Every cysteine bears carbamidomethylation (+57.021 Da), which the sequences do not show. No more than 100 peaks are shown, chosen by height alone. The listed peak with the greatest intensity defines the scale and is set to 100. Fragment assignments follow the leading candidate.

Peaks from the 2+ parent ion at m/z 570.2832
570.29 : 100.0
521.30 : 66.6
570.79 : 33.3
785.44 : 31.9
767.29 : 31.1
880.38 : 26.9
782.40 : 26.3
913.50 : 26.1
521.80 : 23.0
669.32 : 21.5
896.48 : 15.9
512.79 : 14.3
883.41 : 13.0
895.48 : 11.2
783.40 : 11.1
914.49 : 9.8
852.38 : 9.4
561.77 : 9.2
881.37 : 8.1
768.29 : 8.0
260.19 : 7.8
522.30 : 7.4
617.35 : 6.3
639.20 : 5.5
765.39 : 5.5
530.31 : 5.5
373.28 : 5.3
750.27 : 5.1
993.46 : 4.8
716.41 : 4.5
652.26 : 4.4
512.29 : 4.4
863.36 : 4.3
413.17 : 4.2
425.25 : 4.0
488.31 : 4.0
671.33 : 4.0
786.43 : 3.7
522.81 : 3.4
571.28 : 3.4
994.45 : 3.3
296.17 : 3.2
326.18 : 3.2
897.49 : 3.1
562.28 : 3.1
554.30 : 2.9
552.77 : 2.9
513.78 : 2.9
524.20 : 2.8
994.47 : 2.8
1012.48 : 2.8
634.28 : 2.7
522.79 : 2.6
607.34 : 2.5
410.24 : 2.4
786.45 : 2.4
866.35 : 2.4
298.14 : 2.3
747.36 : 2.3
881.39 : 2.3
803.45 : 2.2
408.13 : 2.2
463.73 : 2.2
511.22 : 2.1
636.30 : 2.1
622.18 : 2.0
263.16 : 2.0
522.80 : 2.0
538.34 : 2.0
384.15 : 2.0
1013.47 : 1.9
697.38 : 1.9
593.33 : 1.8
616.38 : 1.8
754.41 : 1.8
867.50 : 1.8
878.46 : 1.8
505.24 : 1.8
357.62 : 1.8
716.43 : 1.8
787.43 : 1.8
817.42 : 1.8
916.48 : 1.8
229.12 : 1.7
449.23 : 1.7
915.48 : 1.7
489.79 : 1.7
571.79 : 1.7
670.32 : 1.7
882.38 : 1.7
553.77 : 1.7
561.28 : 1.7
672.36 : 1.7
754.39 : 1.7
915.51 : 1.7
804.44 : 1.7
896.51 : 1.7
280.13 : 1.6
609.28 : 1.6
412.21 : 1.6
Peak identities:
260.19	y2 +LK
373.28	y3 +I
488.31	y4 +D
617.35	y5 +E
716.41	y6 +V
883.41	y7 +S[Phospho]
652.26	b5
767.29	b6 +D
384.15	b6^2+
880.38	b7 +I
993.46	b8 +L
785.44	y7-H3PO4
913.50	y8-H3PO4
994.45	y8-NH3
326.18	b3-H3PO4
425.25	b4-H3PO4
669.32	b6-H3PO4
750.27	b6-NH3
782.40	b7-H3PO4
863.36	b7-NH3
895.48	b8-H3PO4
852.38	a7
521.30	prec-H3PO4^2+
561.28	prec-H2O^2+
561.77	prec-NH3^2+
570.29	prec^2+
229.12	int. VE
521.80	prec-H3PO4^2+ isotope
522.30	prec-H3PO4^2+ 2nd isotope
522.80	prec-H3PO4^2+ 3rd isotope
562.28	prec-NH3^2+ isotope
570.79	prec^2+ isotope
571.28	prec^2+ 2nd isotope
571.79	prec^2+ 3rd isotope
670.32	b6-H3PO4 isotope
768.29	b6 isotope
783.40	b7-H3PO4 isotope
786.45	y7-H3PO4 isotope
881.37	b7 isotope
882.38	b7 2nd isotope
914.49	y8-H3PO4 isotope
994.47	b8 isotope
Best hit: KQS[Phospho]VEDILK, very strong
Formula: C46H83N12O19P; Calculated monoisotopic mass: 1138.5635 Da; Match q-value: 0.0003; Neutral mass: 1138.552 Da; Order not fixed by the main ion series: K1-Q2

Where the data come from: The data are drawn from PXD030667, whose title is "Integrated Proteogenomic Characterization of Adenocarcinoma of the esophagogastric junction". The material is from Homo sapiens. Proteolysis: trypsin. These spectra were measured on autoflex.